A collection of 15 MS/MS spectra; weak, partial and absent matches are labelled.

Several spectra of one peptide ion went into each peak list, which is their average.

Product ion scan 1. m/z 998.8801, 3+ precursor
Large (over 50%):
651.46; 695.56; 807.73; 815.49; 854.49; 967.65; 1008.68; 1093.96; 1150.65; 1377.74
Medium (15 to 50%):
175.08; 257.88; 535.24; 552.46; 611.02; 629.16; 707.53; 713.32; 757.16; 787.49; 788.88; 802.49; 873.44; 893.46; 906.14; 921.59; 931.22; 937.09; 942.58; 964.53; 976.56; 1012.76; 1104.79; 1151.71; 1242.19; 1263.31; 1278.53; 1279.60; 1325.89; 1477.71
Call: LGELALEAGIPAGVLNVVQGYGATAGDALVR - 90%
Fragment matches: 175.08 y1; 802.49 y8; 854.49 b9; 873.44 y9; 942.58 b20-H2O 2+; 967.65 b10; 1150.65 y12; 1151.71 y12 iso1; 1377.74 y14

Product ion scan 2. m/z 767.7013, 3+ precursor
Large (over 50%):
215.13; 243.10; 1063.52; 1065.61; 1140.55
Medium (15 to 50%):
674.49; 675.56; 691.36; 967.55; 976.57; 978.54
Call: LEYQWTNNIGDAHTIGTRPD - 60%
Fragment matches: 215.13 a2; 243.10 b2; 674.49 y13-H2O 2+; 691.36 b18 3+; 967.55 y9

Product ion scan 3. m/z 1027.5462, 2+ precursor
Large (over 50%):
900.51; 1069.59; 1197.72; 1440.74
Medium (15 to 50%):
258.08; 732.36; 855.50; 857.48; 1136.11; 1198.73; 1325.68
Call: LMSAVLNQQGLPAAWLDAR - 60%
Fragment matches: 857.48 b8; 1069.59 y10; 1197.72 y11; 1198.73 y11 iso1; 1325.68 y12

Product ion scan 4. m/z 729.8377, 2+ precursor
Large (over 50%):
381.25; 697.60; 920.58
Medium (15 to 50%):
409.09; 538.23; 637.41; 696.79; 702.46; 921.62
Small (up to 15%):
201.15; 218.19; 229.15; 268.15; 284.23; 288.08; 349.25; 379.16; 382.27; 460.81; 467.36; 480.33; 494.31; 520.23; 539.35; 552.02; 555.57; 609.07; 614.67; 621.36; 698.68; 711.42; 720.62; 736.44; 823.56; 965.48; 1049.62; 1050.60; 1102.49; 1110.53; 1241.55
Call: KDLHDDAEWMAK - 90%
Fragment matches: 201.15 y2-NH3; 218.19 y2; 349.25 y3; 494.31 b4; 552.02 y9 2+; 621.36 b10 2+; 965.48 y8; 1102.49 y9; 1110.53 b9; 1241.55 b10

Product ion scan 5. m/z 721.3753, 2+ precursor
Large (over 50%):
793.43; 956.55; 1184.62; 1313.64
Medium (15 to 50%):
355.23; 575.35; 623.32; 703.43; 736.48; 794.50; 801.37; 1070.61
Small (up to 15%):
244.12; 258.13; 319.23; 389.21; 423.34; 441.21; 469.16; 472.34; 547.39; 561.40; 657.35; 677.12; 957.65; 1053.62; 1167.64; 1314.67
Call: KENNYGLSITFR - 99%
Fragment matches: 258.13 b2; 355.23 b3-NH3; 423.34 y3; 469.16 b4-NH3; 623.32 y5; 657.35 y11 2+; 736.48 y6; 793.43 y7; 794.50 y7 iso1; 801.37 b7-H2O; 956.55 y8; 957.65 y8 iso1; 1053.62 y9-NH3; 1070.61 y9; 1167.64 y10-NH3; 1184.62 y10; 1313.64 y11; 1314.67 y11 iso1

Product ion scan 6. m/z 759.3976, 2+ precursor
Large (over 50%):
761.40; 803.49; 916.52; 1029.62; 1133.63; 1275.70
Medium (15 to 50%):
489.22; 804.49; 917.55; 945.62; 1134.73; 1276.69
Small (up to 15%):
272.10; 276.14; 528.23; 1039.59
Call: NQDMLLSVLDLEK - 90%
Fragment matches: 276.14 y2; 489.22 b4; 803.49 y7; 804.49 y7 iso1; 916.52 y8; 917.55 y8 iso1; 1029.62 y9; 1275.70 y11; 1276.69 y11 iso1

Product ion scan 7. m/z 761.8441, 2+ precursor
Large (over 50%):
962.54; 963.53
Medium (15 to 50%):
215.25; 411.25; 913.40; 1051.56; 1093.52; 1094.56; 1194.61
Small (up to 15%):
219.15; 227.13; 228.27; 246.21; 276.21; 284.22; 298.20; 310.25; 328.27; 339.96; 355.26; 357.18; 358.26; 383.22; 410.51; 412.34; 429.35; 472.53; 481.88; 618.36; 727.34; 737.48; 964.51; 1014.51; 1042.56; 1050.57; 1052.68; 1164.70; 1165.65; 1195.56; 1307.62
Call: E[Glu->pyro-Glu]DGVNIWGDGSTYK - 99%
Fragment matches: 227.13 b2; 284.22 b3; 310.25 y2; 355.26 a4 or y7-H2O 2+; 383.22 b4; 411.25 y3; 412.34 y3 iso1; 727.34 y7; 913.40 y8

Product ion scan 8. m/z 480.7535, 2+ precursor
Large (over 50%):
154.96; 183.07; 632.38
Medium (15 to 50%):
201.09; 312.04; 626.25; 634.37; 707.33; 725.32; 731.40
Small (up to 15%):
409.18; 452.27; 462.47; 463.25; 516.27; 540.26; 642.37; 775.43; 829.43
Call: QAELDSVAK - 60%
Fragment matches: 183.07 b2-NH3; 201.09 y2-NH3; 312.04 b3-NH3; 540.26 b5-NH3; 626.25 b6-H2O; 632.38 y6; 725.32 b7-H2O

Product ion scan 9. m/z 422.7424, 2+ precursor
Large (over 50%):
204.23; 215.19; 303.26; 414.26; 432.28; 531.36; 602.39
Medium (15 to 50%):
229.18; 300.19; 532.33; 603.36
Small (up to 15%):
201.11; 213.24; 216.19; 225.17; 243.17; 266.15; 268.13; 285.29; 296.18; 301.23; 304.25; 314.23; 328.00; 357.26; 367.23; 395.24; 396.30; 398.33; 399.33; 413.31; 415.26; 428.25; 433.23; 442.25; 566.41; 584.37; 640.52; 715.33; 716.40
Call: ELAVEVGK - 99%
Fragment matches: 204.23 y2; 215.19 a2; 225.17 b2-H2O; 243.17 b2; 266.15 y5 2+; 285.29 y3-H2O; 296.18 b3-H2O; 303.26 y3; 314.23 b3; 395.24 b4-H2O; 413.31 b4; 432.28 y4; 433.23 y4 iso1; 531.36 y5; 532.33 y5 iso1; 584.37 y6-H2O; 602.39 y6; 603.36 y6 iso1

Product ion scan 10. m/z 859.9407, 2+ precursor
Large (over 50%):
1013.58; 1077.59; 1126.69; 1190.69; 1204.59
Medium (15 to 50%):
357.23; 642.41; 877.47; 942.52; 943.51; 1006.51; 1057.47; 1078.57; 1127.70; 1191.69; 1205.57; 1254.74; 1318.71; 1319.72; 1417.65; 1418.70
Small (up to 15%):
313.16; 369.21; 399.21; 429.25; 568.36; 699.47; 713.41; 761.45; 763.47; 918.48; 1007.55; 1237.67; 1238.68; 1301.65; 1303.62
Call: ATDIQLAENM[Oxidation]GITGLR - 90%
Fragment matches: 429.25 y4-NH3; 642.41 b6; 713.41 b7; 763.47 y7; 877.47 y8; 1006.51 y9; 1007.55 y9 iso1; 1077.59 y10; 1078.57 y10 iso1; 1190.69 y11; 1191.69 y11 iso1; 1301.65 y12-NH3; 1318.71 y12; 1319.72 y12 iso1

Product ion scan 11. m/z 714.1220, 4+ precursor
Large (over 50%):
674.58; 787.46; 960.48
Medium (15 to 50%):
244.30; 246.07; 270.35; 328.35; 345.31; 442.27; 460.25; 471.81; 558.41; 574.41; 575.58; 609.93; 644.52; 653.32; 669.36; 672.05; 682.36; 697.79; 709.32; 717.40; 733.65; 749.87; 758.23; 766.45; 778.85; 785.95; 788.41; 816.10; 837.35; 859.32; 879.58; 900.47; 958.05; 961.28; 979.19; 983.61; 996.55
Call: MKDDAIIILDPVNQDVITDGLNN[Deamidated]GIR - 90%
Fragment matches: 246.07 b4 2+; 270.35 y2-H2O; 345.31 y3; 442.27 y4-H2O; 460.25 y4; 574.41 y5; 575.58 y5 iso1; 644.52 y12 2+; 669.36 y6-H2O; 787.46 b7; 788.41 b7 iso1; 859.32 y8; 900.47 b8; 960.48 y9

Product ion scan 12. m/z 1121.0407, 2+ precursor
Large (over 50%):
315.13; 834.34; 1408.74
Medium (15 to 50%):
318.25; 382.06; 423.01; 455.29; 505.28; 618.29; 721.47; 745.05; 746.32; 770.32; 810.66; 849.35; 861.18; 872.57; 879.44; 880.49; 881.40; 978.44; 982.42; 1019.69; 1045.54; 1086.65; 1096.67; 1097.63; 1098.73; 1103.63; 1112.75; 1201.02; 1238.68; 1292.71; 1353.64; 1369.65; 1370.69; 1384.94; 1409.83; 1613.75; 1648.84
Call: GQTLTQATSDAQGHVQLENDK - 90%
Fragment matches: 382.06 b4-H2O; 505.28 y4; 618.29 y5; 746.32 y6; 978.44 y18 2+; 982.42 y8; 1019.69 y19-H2O 2+; 1238.68 y11; 1353.64 y12

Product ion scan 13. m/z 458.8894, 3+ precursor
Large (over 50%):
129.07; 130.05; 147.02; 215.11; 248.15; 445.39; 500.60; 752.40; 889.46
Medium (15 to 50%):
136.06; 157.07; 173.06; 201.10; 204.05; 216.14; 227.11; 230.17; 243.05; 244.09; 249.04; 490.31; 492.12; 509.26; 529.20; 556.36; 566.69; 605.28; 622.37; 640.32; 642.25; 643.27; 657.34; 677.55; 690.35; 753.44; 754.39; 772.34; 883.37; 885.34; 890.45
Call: LEN[Deamidated]QHFDEITK - 99%
Fragment matches: 129.07 y1-H2O; 147.02 y1; 215.11 a2; 230.17 y2-H2O; 243.05 b2; 248.15 y2; 445.39 y7 2+; 490.31 y4; 509.26 y8 2+; 566.69 y9 2+; 605.28 y5; 752.40 y6; 753.44 y6 iso1; 885.34 b7; 889.46 y7; 890.45 y7 iso1

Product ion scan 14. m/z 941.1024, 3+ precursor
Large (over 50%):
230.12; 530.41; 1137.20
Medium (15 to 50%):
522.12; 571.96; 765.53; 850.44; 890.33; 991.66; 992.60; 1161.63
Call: MAEGPFPEHYEPFETPLGTNPLHPN - 60%
Fragment matches: 230.12 y2; 530.41 y10 2+

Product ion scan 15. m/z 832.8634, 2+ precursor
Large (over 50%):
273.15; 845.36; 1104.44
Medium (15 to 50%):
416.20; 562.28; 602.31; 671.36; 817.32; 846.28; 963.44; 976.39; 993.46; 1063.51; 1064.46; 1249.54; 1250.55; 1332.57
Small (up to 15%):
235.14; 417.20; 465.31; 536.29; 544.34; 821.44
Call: HYDWN[Deamidated]GAMQPMVSK - 90%
Fragment matches: 273.15 a2; 416.20 b3; 417.20 b3 iso1; 544.34 y5-NH3; 602.31 b4; 671.36 y6-H2O; 817.32 a7; 845.36 b7; 846.28 b7 iso1; 976.39 b8; 1063.51 y10; 1064.46 y10 iso1; 1104.44 b9; 1249.54 y11; 1250.55 y11 iso1; 1332.57 b11

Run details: The biological material was derived from Escherichia coli. Fragmentation mode: HCD. Low-resolution MS/MS; allow 0.5 m/z on fragment masses.